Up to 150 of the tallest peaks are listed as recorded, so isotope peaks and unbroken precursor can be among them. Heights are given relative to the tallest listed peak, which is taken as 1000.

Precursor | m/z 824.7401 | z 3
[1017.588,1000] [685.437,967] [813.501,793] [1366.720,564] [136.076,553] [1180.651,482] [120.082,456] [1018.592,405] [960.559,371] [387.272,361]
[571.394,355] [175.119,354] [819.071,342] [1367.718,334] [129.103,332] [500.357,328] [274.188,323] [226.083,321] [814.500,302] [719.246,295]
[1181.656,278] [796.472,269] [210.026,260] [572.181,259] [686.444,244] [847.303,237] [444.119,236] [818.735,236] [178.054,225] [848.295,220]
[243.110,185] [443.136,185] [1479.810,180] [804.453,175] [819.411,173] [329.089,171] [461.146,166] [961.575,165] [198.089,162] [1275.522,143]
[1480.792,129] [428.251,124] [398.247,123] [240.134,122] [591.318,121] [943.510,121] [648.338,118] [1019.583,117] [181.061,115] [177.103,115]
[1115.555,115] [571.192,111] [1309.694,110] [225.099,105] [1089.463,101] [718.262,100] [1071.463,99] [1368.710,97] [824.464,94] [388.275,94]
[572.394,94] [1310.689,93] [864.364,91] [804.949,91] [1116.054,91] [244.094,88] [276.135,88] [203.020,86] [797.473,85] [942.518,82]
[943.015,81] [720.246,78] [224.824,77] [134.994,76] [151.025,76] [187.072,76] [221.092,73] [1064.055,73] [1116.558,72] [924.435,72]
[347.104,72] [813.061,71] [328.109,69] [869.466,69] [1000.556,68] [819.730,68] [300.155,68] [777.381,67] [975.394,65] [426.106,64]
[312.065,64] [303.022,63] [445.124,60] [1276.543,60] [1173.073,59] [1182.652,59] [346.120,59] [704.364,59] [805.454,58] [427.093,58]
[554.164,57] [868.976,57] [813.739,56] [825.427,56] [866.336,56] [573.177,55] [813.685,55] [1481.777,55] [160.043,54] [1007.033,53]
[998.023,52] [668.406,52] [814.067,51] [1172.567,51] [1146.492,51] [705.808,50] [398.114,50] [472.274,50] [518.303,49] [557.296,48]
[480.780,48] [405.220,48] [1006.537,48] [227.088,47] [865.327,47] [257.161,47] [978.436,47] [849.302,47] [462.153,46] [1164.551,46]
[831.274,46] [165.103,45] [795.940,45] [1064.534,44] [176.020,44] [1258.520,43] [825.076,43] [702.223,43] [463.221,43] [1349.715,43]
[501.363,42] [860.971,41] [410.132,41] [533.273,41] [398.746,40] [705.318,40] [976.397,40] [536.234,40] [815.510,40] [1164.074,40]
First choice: QNCDQFEKLGEYGFQNALIVR
Confidence in the match: 99%
Chemical formula: C109H166N30O34S
Mass error: +3.3 ppm
Intensity explained: 76%
Bonds covered: 20 of 20
From protein: Albumin (ALB, P02769)
Position in protein: 413-433
Protein's organism: Bos taurus
Measured neutral mass: 2471.198 Da
Order not fixed by the main ion series: none
Identified fragments: 120.082 is immonium F, 136.076 is immonium Y, 175.119 is y1, 187.072 is internal-GE, 221.092 is internal-YG, 225.099 is b2-H2O, 226.083 is b2-NH3, 227.088 is b2-NH3 isotope, 243.110 is b2, 244.094 is internal-DQ, 257.161 is y2-NH3, 274.188 is y2, 276.135 is internal-QF, 300.155 is internal-LGE, 328.109 is b3-H2O, 329.089 is b3-NH3, 346.120 is b3, 347.104 is internal-CDQ, 387.272 is y3, 388.275 is y3 isotope, 428.251 is internal-EKLG, 443.136 is b4-H2O, 444.119 is b4-NH3, 445.124 is b4-NH3 isotope, 461.146 is b4, 462.153 is b4 isotope, 463.221 is internal-LGEY, 472.274 is y8-NH3++, 480.780 is y8++, 500.357 is y4, 501.363 is y4 isotope, 518.303 is internal-FEKL, 533.273 is internal-QFEK, 571.192 is b5-H2O, 571.394 is y5, 572.181 is b5-NH3, 572.394 is y5 isotope, 668.406 is y6-NH3, 685.437 is y6, 686.444 is y6 isotope, 718.262 is b6-H2O, 719.246 is b6-NH3, 720.246 is b6-NH3 isotope, 795.940 is y14-NH3++, 796.472 is y7-NH3, 797.473 is y7-NH3 isotope, 804.453 is y14++, 804.949 is y14++ isotope, 805.454 is y14++ 2nd isotope, 813.501 is y7, 818.735 is precursor-H2O+++, 819.071 is precursor-H2O+++ isotope, 819.411 is precursor-H2O+++ 2nd isotope, 847.303 is b7-H2O, 848.295 is b7-NH3, 849.302 is b7-NH3 isotope, 865.327 is b7, 868.976 is y15++, 942.518 is y16++, 943.015 is y16++ isotope, 943.510 is y16++ 2nd isotope, 960.559 is y8, 975.394 is b8-H2O, 976.397 is b8-H2O isotope, 998.023 is y17-NH3++, 1000.556 is y9-NH3, 1006.537 is y17++, 1007.033 is y17++ isotope, 1017.588 is y9, 1018.592 is y9 isotope, 1064.055 is y18++, 1089.463 is b9-NH3, 1115.555 is y19++, 1116.054 is y19++ isotope, 1116.558 is y19++ 2nd isotope, 1146.492 is b10-NH3, 1164.074 is y20-NH3++, 1172.567 is y20++, 1173.073 is y20++ isotope, 1180.651 is y10, 1181.656 is y10 isotope, 1182.652 is y10 2nd isotope, 1275.522 is b11-NH3, 1309.694 is y11, 1310.689 is y11 isotope, 1366.720 is y12, 1367.718 is y12 isotope, 1368.710 is y12 2nd isotope, 1479.810 is y13

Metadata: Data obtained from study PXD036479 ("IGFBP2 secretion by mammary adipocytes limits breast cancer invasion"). The biological source of the sample is Homo sapiens. Sample details: material: conditioned medium; extract: GFP-trap immunoprecipitation after DTBP cross-linking. The proteins had been digested by trypsin. Note that the data were acquired on Q Exactive HF with HCD fragmentation.